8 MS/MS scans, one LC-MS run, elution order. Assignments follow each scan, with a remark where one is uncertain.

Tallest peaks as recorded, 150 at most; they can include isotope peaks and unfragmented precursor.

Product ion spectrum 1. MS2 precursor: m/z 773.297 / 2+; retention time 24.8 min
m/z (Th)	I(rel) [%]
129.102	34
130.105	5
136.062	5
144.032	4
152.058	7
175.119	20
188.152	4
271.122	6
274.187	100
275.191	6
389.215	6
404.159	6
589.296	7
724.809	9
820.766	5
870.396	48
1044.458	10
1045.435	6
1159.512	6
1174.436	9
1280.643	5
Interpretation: KC(cam)DSSPDS(ph)AEDVR (0.90)
Chemical formula: C56H93N18O29PS
Matched intensity: 70%
Identified fragments: 274.19 [y_2]; 870.40 [y_8-H3PO4]; 175.12 [y_1]; 1044.46 [y_10-H3PO4]; 1174.44 [b_11-H3PO4]; 589.30 [y_5]; 275.19 [y_2+i]; 271.12 [b_2-H2O]; 404.16 [b_3]; 389.22 [y_3]

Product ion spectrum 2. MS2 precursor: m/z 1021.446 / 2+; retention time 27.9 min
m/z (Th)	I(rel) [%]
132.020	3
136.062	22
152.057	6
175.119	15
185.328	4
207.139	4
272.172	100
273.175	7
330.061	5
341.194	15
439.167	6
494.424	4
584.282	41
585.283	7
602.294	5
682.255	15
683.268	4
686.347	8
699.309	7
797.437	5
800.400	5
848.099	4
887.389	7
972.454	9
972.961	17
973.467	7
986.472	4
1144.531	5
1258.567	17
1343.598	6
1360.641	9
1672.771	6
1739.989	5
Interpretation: KGTENGVNGTVTSN(deam)GADS(ph)PR (0.85)
Chemical formula: C77H129N26O37P
Matched intensity: 79%
Identified fragments: 272.17 [y_2]; 584.28 [y_6-H3PO4]; 972.96 [p-H3PO4(2+)+i]; 1258.57 [y_13-H3PO4]; 682.26 [y_6]; 341.19 [y_3-H3PO4]; 175.12 [y_1]; 972.45 [p-H3PO4(2+)]; 1360.64 [b_14]; 686.35 [b_7]; 699.31 [y_7-H3PO4]; 973.47 [p-H3PO4(2+)+2i]; 585.28 [y_6-H3PO4+i]; 887.39 [y_9-H3PO4]; 273.18 [y_2+i]; 439.17 [y_3]; 1343.60 [b_14-NH3]; 1144.53 [y_12-H3PO4]; 800.40 [b_8]

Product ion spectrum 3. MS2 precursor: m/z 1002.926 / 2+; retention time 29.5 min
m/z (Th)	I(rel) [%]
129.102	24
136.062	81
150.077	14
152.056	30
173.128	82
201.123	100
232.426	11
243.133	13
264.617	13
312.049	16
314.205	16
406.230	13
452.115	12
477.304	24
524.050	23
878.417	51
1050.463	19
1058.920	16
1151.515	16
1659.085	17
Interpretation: TVLES(ph)GGETGDGDNDTTKK via the M+1 peak (0.90)
Chemical formula: C76H127N22O39P
Matched intensity: 58%
Identified fragments: 201.12 [b_2]; 173.13 [a_2]; 878.42 [y_8]; 477.30 [y_4]; 129.10 [y_1-H2O]; 1050.46 [y_10]; 1151.52 [y_11]; 314.21 [b_3]; 243.13 [internal LE]

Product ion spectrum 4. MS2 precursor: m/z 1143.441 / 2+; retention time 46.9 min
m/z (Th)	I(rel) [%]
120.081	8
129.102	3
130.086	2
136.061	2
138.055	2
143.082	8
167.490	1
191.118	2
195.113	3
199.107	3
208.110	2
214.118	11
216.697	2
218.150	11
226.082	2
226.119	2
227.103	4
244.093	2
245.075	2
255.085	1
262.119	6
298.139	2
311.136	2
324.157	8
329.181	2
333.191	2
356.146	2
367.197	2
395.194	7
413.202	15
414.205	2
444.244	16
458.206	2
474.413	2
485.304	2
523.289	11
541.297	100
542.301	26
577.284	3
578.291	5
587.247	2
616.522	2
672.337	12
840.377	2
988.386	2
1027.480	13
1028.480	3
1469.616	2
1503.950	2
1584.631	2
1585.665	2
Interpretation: AAAFNEDEDS(ph)EPEEMPPEAK (0.90)
Chemical formula: C92H137N22O42PS
Matched intensity: 83%
Identified fragments: 541.30 [y_5]; 542.30 [y_5+i]; 444.24 [y_4]; 1027.48 [y_9]; 672.34 [y_6]; 523.29 [y_5-H2O]; 214.12 [b_3]; 218.15 [y_2]; 120.08 [immonium F]; 143.08 [b_2]; 324.16 [internal PPE]; 395.19 [internal PPEA]; 262.12 [internal FN]; 227.10 [internal EP]; 129.10 [y_1-H2O]; 1028.48 [y_9+i]; 195.11 [internal PP]; 199.11 [internal EP-CO]; 587.25 [b_6-NH3]; 329.18 [y_3-H2O]; 356.15 [internal EPE]; 298.14 [internal PEA]; 1584.63 [y_14-H3PO4]; 458.21 [b_5-NH3]; 130.09 [y_1-NH3]; 226.08 [internal NE-H2O]; 1469.62 [y_13-H3PO4]; 244.09 [internal NE]; 245.08 [internal ED]

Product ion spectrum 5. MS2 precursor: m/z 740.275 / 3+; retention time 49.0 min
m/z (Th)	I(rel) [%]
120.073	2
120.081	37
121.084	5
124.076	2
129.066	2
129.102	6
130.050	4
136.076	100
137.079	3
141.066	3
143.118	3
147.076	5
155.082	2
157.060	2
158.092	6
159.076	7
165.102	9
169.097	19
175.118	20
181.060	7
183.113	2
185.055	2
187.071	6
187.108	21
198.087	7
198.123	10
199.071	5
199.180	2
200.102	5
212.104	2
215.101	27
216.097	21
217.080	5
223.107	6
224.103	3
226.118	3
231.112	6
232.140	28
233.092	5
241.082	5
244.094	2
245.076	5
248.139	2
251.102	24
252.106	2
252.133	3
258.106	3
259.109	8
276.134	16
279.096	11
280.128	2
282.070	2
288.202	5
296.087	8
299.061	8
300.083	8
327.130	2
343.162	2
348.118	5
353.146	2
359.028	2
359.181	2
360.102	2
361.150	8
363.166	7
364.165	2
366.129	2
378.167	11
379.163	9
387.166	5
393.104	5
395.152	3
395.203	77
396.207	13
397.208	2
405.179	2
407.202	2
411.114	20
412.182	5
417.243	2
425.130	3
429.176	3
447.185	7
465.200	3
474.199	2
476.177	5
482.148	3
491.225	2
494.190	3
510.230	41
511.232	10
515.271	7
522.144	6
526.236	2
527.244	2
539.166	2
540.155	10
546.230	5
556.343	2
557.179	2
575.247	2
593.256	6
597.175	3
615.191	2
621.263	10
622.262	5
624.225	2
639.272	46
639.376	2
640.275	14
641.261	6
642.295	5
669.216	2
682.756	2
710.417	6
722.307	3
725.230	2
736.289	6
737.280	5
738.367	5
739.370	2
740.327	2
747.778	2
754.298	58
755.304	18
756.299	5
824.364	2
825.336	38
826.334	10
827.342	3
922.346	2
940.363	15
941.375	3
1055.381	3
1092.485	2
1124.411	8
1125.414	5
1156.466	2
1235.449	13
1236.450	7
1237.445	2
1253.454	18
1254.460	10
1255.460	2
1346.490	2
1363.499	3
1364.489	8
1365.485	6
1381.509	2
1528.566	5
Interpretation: VDYSQFQES(ph)DDADEDYGR (0.99)
Chemical formula: C89H124N23O42P
Matched intensity: 72%
Identified fragments: 136.08 [immonium Y]; 395.20 [y_3]; 754.30 [y_6]; 639.27 [y_5]; 510.23 [y_4]; 825.34 [y_7]; 120.08 [immonium F]; 232.14 [y_2]; 215.10 [b_2]; 251.10 [internal YS]; 187.11 [a_2]; 216.10 [internal SQ]; 175.12 [y_1]; 755.30 [y_6+i]; 1253.45 [y_11-H3PO4]; 276.13 [internal QF]; 940.36 [y_8]; 640.28 [y_5+i]; 396.21 [y_3+i]; 279.10 [internal DY]; 378.17 [b_3]; 511.23 [y_4+i]; 621.26 [y_5-H2O]; 1254.46 [y_11-H3PO4+i]; 826.33 [y_7+i]; 379.16 [internal YSQ]; 1124.41 [y_10-H3PO4]; 361.15 [internal YSQ-H2O]; 198.09 [internal SQ-H2O]; 159.08 [internal DA-CO]; 363.17 [internal SQF]; 447.19 [b_4-H2O]; 158.09 [y_1-NH3]; 223.11 [internal YS-CO]; 593.26 [b_5]; 736.29 [y_6-H2O]; 187.07 [internal DA]; 387.17 [internal FQE-H2O]; 737.28 [y_6-NH3]; 622.26 [y_5-H2O+i]; 1125.41 [y_10-H3PO4+i]; 1528.57 [y_13-H3PO4]; 245.08 [internal DE]; 121.08 [immonium F+i]; 233.09 [internal YS-H2O]; 348.12 [internal DYS-H2O]; 217.08 [internal DE-CO]; 137.08 [immonium Y+i]; 465.20 [b_4]; 941.38 [y_8+i]; 827.34 [y_7+2i]; 494.19 [internal DYSQ]; 1055.38 [y_9]; 258.11 [internal QE]; 722.31 [b_6-H2O]; 575.25 [b_5-H2O]; 366.13 [internal DYS]; 252.11 [internal YS+i]; 1255.46 [y_11-H3PO4+2i]; 248.14 [internal QF-CO]; 1381.51 [y_12-H3PO4]; 491.23 [internal SQFQ]; 922.35 [y_8-H2O]; 405.18 [internal FQE]; 360.10 [internal DED]; 397.21 [y_3+2i]

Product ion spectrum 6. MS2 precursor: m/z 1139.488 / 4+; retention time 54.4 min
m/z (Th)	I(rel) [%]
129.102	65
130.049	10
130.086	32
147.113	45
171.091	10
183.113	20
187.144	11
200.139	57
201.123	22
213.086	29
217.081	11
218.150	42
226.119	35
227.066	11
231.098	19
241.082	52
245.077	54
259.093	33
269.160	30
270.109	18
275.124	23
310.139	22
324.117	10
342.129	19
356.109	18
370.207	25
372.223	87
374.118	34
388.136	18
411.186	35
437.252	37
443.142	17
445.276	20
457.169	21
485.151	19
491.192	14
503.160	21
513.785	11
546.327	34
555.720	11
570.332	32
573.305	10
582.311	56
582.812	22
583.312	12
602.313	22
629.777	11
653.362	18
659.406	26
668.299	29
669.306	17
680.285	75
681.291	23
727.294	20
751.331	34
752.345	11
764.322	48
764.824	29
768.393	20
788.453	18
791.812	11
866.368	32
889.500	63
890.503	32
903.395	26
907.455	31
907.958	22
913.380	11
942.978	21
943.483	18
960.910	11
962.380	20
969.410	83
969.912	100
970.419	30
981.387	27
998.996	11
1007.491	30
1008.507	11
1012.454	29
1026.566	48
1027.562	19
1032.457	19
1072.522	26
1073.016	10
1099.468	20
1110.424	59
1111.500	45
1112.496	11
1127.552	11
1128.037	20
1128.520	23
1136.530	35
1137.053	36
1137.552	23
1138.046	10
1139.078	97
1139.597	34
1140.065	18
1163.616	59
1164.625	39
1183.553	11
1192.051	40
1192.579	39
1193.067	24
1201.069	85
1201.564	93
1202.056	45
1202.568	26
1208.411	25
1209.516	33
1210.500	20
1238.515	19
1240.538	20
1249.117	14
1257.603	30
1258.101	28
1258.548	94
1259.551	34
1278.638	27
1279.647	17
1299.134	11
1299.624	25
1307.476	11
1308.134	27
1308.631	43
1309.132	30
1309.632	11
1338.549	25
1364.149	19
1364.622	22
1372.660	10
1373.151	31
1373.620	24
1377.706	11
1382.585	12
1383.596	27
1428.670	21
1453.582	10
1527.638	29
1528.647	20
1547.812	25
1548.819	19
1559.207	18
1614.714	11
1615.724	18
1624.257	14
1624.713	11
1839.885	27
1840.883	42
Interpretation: KAS(ph)TSLT(ph)DDEVEDEEETIEEEEAHEGLVDHHTELTNLAK via the M+2 peak (0.55) / KAS(ph)TS(ph)LTDDEVEDEEETIEEEEAHEGLVDHHTELTNLAK via the M+2 peak (0.20) / KAST(ph)SLT(ph)DDEVEDEEETIEEEEAHEGLVDHHTELTNLAK via the M+2 peak (0.10) / KASTS(ph)LT(ph)DDEVEDEEETIEEEEAHEGLVDHHTELTNLAK via the M+2 peak (0.10)
Too few site-determining ions to place the modification firmly.
Identified fragments (best match): 1201.56 [y_21(2+)+i]; 1201.07 [y_21(2+)]; 129.10 [y_1-H2O]; 889.50 [y_8]; 1163.62 [y_10]; 1110.42 [b_10-H3PO4]; 200.14 [b_2]; 582.31 [y_10(2+)]; 245.08 [internal DE]; 241.08 [internal EE-H2O]; 1026.57 [y_9]; 1202.06 [y_21(2+)+2i]; 147.11 [y_1]; 1308.63 [y_23(2+)+i]; 218.15 [y_2]; 1192.05 [y_21-H2O(2+)]; 1164.63 [y_10+i]; 1136.53 [y_20(2+)]; 374.12 [internal EDE]; 546.33 [y_5]; 751.33 [b_7-H3PO4]; 1209.52 [b_11-H3PO4]; 259.09 [internal EE]; 570.33 [b_6-H3PO4]; 866.37 [b_8-H3PO4]; 890.50 [y_8+i]; 130.09 [y_1-NH3]; 1373.15 [y_24(2+)+i]; 907.46 [y_16(2+)]; 1007.49 [y_18(2+)]; 1309.13 [y_23(2+)+2i]; 269.16 [b_3-H3PO4]; 1257.60 [y_22(2+)]; 668.30 [b_6]; 213.09 [internal ET-H2O]; 1258.10 [y_22(2+)+i]; 981.39 [b_9-H3PO4]; 1278.64 [y_11]; 1308.13 [y_23(2+)]; 1202.57 [y_21(2+)+3i]; 659.41 [y_6]; 370.21 [b_4-H3PO4]; 1299.62 [y_23-NH3(2+)]; 1208.41 [b_10]; 1338.55 [b_12-H3PO4]; 1547.81 [y_14]; 275.12 [internal HH]; 907.96 [y_16(2+)+i]; 201.12 [y_2-NH3]; 582.81 [y_10(2+)+i]; 942.98 [y_17(2+)]; 503.16 [internal EDEE]; 1428.67 [y_25-NH3(2+)]; 1128.04 [y_20-NH3(2+)]; 183.11 [b_2-NH3]; 445.28 [y_4]; 727.29 [b_13-H3PO4(2+)]; 1364.15 [y_24-NH3(2+)]; 1548.82 [y_14+i]; 1027.56 [y_9+i]; 231.10 [internal ET]; 356.11 [internal EDE-H2O]; 1559.21 [y_27(2+)]; 788.45 [y_7]; 388.14 [internal EEE]; 943.48 [y_17(2+)+i]; 669.31 [b_6+i]; 1279.65 [y_11+i]; 491.19 [b_9-H3PO4(2+)]; 583.31 [y_10(2+)+2i]; 555.72 [b_10-H3PO4(2+)]; 1614.71 [y_28-H2O(2+)]; 791.81 [b_14-H3PO4(2+)]; 1307.48 [b_11]; 1377.71 [y_12]; 1127.55 [y_20-H2O(2+)]; 1309.63 [y_23(2+)+3i]; 227.07 [internal DE-H2O]; 1299.13 [y_23-H2O(2+)]; 513.79 [y_9(2+)]; 217.08 [internal DE-CO]; 573.31 [y_10-H2O(2+)]; 1372.66 [y_24(2+)]; 1453.58 [b_13-H3PO4]

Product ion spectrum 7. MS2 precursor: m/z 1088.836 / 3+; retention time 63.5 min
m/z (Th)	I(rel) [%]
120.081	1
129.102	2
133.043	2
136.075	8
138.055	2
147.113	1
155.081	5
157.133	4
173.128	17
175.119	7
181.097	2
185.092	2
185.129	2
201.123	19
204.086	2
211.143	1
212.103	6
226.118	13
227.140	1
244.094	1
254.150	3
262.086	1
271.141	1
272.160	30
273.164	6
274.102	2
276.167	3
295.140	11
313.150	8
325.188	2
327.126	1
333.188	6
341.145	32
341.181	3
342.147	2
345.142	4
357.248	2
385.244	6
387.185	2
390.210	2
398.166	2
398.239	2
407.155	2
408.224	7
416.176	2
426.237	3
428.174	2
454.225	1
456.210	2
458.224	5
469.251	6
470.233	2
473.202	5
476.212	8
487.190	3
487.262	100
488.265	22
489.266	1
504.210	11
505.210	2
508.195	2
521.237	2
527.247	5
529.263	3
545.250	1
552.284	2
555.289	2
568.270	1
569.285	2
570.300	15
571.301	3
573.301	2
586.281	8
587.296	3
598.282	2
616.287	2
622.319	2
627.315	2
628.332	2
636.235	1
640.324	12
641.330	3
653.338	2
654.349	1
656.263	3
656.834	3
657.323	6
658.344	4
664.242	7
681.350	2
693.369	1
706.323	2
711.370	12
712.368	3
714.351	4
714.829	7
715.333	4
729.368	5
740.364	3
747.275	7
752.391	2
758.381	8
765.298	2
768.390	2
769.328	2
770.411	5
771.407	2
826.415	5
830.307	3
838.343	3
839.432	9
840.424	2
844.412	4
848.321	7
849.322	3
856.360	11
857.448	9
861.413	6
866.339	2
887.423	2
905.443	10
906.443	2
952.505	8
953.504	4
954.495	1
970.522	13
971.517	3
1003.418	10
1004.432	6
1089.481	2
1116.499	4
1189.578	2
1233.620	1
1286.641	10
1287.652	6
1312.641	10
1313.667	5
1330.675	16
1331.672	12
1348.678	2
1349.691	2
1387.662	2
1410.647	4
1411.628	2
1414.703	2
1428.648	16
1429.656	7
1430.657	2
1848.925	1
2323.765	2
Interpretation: TVAISDAAQLPQDYC(cam)TTPGGTLFSTT(ph)PGGTR via the M+1 peak (0.95)
Chemical formula: C136H216N37O52PS
Matched intensity: 70%
Identified fragments: 487.26 [y_5]; 341.15 [internal PQD]; 272.16 [b_3]; 488.27 [y_5+i]; 201.12 [b_2]; 173.13 [a_2]; 1330.68 [y_14-H3PO4]; 1428.65 [y_14]; 570.30 [y_6-H3PO4]; 226.12 [internal PQ]; 970.52 [b_10]; 711.37 [b_8-H2O]; 640.32 [b_7-H2O]; 1331.67 [y_14-H3PO4+i]; 504.21 [internal PQDY]; 856.36 [y_8]; 1003.42 [y_9]; 905.44 [y_9-H3PO4]; 839.43 [b_9-H2O]; 313.15 [internal TPGG]; 758.38 [y_8-H3PO4]; 136.08 [immonium Y]; 952.51 [b_10-H2O]; 175.12 [y_1]; 1429.66 [y_14+i]; 714.83 [y_14(2+)]; 664.24 [internal PQDYC(cam)]; 212.10 [internal PGG]; 385.24 [b_4]; 333.19 [y_3]; 273.16 [b_3+i]; 469.25 [y_5-H2O]; 155.08 [internal PG]; 157.13 [internal AI-CO]; 953.50 [b_10-H2O+i]; 1410.65 [y_14-H2O]; 1116.50 [y_10]; 715.33 [y_14(2+)+i]; 658.34 [b_7]; 345.14 [internal SDAA]; 971.52 [b_10+i]; 641.33 [b_7-H2O+i]; 838.34 [y_8-H2O]; 712.37 [b_8-H2O+i]; 254.15 [b_3-H2O]; 587.30 [b_6]; 571.30 [y_6-H3PO4+i]; 426.24 [internal PGGTL]; 276.17 [y_2]; 1430.66 [y_14+2i]; 357.25 [a_4]; 1411.63 [y_14-NH3]; 342.15 [internal PQD+i]; 470.23 [y_5-NH3]; 569.29 [b_6-H2O]; 573.30 [internal PGGTLF]; 906.44 [y_9-H3PO4+i]; 133.04 [immonium C(cam)]; 274.10 [internal SDA]; 505.21 [internal PQDY+i]; 387.19 [internal AISD]; 769.33 [y_7]; 390.21 [y_4]; 185.13 [internal AI]; 706.32 [y_14-NH3(2+)]; 407.16 [internal QDY]; 489.27 [y_5+2i]; 262.09 [internal C(cam)T]; 211.14 [internal LP]; 244.09 [internal QD]; 1233.62 [y_13-H3PO4]; 271.14 [internal AAQ]; 120.08 [immonium F]

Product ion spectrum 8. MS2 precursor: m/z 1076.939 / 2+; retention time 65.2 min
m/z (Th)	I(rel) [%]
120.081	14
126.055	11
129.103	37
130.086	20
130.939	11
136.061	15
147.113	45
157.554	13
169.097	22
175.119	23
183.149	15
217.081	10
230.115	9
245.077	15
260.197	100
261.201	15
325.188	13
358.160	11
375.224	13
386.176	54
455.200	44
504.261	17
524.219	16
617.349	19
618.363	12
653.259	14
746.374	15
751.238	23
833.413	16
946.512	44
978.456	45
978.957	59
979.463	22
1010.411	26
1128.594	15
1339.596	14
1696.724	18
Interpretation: RNDS(ph)S(ph)ELEDLSELEDLK via the M+1 peak (0.99)
Chemical formula: C81H136N22O42P2
Matched intensity: 55%
Identified fragments: 260.20 [y_2]; 386.18 [b_3]; 147.11 [y_1]; 455.20 [b_4-H3PO4]; 946.51 [y_8]; 129.10 [y_1-H2O]; 751.24 [b_6-H3PO4]; 130.09 [y_1-NH3]; 617.35 [y_5]; 504.26 [y_4]; 833.41 [y_7]; 245.08 [internal ED]; 261.20 [y_2+i]; 375.22 [y_3]; 358.16 [internal LED]; 217.08 [internal SE]

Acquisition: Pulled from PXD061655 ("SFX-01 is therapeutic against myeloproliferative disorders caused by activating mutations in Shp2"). Sample from Mus musculus. The digesting enzyme was trypsin. Instrument = Q Exactive.